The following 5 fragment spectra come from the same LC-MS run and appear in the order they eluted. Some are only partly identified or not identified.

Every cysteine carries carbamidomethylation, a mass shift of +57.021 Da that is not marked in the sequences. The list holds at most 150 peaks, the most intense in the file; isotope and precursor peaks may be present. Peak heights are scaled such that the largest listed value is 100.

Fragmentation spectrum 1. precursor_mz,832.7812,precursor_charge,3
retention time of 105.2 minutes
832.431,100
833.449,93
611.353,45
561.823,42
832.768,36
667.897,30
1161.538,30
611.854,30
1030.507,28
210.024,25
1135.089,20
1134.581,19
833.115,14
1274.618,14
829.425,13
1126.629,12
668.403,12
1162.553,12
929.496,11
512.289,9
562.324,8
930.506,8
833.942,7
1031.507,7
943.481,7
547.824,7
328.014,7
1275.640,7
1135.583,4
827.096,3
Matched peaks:
829.425	y9+
943.481	y10+ +N
1030.507	y11+ +S
1161.538	y12+ +M
1274.618	y13+ +I
1134.581	y23++
512.289	b10++
561.823	b11++ +V
611.353	b12++ +V
667.897	b13++ +I
562.324	b11++ 13C
611.854	b12++ 13C
668.403	b13++ 13C
1031.507	y11+ 13C
1135.089	y23++ 13C
1135.583	y23++ 13C2
Hits:
  VKGQARPGTQVVIMSNGGFGGLHGK at M+1, probability 90%

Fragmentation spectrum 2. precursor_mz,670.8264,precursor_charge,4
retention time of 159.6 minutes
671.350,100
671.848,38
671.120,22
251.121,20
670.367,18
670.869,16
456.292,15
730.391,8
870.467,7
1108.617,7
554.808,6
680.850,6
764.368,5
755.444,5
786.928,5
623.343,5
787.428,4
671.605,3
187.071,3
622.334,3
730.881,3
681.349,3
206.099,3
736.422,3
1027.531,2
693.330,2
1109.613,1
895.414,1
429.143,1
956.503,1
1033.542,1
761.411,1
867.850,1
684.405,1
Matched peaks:
456.292	y4+
684.405	y6+ +EV
755.444	y7+ +A
870.467	y8+ +D
1033.542	y9+ +Y
251.121	a2+
187.071	int. DA
Hits:
  MFESAEIGHSIDKEAYDAEVPALR at M+2, probability 60%

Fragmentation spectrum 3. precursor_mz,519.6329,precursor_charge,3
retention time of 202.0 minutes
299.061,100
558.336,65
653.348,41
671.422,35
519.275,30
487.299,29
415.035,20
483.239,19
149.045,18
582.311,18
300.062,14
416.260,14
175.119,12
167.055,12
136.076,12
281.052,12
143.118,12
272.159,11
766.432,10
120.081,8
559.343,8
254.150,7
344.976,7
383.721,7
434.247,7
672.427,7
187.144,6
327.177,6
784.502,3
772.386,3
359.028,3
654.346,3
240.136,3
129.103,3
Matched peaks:
175.119	y1+ +R
416.260	y3+ +LQ
487.299	y4+ +A
558.336	y5+ +A
671.422	y6+ +I
784.502	y7+ +L
772.386	b8+
240.136	b3-H2O+
559.343	y5+ 13C
672.427	y6+ 13C
Hits:
  ASVVDTQALIAALQR at M+1, probability 90%

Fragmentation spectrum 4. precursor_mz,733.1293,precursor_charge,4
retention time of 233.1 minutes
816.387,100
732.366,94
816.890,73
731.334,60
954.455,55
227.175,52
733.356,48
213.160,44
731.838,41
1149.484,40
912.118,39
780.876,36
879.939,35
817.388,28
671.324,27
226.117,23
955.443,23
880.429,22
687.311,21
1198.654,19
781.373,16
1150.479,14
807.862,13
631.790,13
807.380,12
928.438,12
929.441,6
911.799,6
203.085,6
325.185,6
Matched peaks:
1149.484	y9+
631.790	y10++ +I
731.334	y12++ +AQ
780.876	y13++ +V
816.387	y14++ +A
213.160	b2+ +VI
1198.654	b12+
687.311	y11-NH3++
807.380	y14-H2O++
807.862	y14-NH3++
226.117	int. PQ
227.175	int. IL
325.185	int. PQV
731.838	y12++ 13C
781.373	y13++ 13C
816.890	y14++ 13C
817.388	y14++ 13C2
1150.479	y9+ 13C
Hits:
  VILPQVGTFADGVAVAQIGAHCFELCR at M+1, probability 90%

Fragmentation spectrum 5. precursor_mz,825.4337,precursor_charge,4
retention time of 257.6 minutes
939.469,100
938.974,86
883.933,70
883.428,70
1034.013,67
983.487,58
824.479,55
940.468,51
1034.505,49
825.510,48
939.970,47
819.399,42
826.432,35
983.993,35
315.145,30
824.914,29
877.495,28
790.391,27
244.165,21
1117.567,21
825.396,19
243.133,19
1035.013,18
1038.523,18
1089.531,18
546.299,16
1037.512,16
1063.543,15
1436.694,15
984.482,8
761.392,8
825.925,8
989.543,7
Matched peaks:
546.299	y6+
761.392	y14++
883.428	y16++ +ED
983.487	y18++ +SL
1034.013	y19++ +T
315.145	b2+ +WQ
989.543	b8+
1089.531	y20-NH3++
243.133	int. LE
883.933	y16++ 13C
983.993	y18++ 13C
Hits:
  WQLLTALYLQTSLEDVQQQVHQQAAASAR at M+2, probability 90%

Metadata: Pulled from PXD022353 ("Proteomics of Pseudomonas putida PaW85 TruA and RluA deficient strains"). Material from Pseudomonas putida KT2440 was analysed. Recorded for this sample: strain: PaW85 (KT2440 isogenic); material: whole cells; genotype: truA deletion; medium: M9 glucose + casamino acids; time: mid-log phase. Protein digestion was performed with trypsin. Instrument for these spectra: LTQ Orbitrap XL.